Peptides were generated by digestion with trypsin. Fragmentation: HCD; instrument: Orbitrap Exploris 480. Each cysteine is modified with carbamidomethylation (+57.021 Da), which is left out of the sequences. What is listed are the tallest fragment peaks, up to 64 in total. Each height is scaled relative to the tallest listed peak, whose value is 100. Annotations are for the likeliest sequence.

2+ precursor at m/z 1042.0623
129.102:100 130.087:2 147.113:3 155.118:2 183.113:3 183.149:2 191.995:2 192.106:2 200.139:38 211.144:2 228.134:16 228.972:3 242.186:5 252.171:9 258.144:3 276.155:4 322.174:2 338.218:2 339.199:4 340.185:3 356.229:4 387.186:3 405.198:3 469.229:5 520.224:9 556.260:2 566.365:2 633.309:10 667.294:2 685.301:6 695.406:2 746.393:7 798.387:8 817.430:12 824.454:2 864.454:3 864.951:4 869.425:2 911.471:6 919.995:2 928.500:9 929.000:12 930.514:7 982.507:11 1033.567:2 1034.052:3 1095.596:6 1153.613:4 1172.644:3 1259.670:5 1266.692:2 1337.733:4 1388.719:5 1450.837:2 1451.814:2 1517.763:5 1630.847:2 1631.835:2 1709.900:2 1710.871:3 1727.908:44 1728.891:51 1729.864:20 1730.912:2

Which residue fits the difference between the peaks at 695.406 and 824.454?
The step is 129.048; glutamate (E) has residue mass 129.043 and matches it.

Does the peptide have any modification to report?
The answer is no.

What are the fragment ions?
147.113 [y1+ +K]; 276.155 [y2+ +E]; 405.198 [y3+ +E]; 520.224 [y4+ +D]; 633.309 [y5+ +I]; 746.393 [y6+ +I]; 817.430 [y7+ +A]; 930.514 [y8+ +I]; 1172.644 [y10+ +EI]; 1259.670 [y11+ +S]; 1388.719 [y12+ +E]; 1517.763 [y13+ +E]; 1630.847 [y14+ +L]; 1727.908 [y15+ +P]; 864.454 [y15++]; 928.500 [y16++ +K]; 228.134 [b2+ +NL]; 356.229 [b3+ +K]; 566.365 [b5+ +PL]; 695.406 [b6+ +E]; 824.454 [b7+ +E]; 1153.613 [b10+ +SEI]; 1266.692 [b11+ +I]; 1337.733 [b12+ +A]; 129.102 [y1-H2O+]; 130.087 [y1-NH3+]; 258.144 [y2-H2O+]; 387.186 [y3-H2O+]; 1709.900 [y15-H2O+]; 1710.871 [y15-NH3+]; 919.995 [y16-NH3++]; 338.218 [b3-H2O+]; 339.199 [b3-NH3+]; 200.139 [a2+]; 183.149 [internal-PL-CO]; 211.144 [internal-PL]; 242.186 [internal-LK]; 322.174 [internal-PLE-H2O]; 340.185 [internal-PLE]; 469.229 [internal-PLEE]; 556.260 [internal-PLEES]; 685.301 [internal-PLEESE]; 864.951 [y15++ isotope]; 929.000 [y16++ isotope]

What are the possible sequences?
NLKPLEESEIIAIIDEEK [99%]

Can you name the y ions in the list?
y1, y2, y3, y4, y5, y6, y7, y8, y10, y11, y12, y13, y14, y15 and y16.

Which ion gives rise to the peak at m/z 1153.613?
For m/z 1153.613, the assignment is b10+: the first 10 residues (NLKPLEESEI), charge 1+.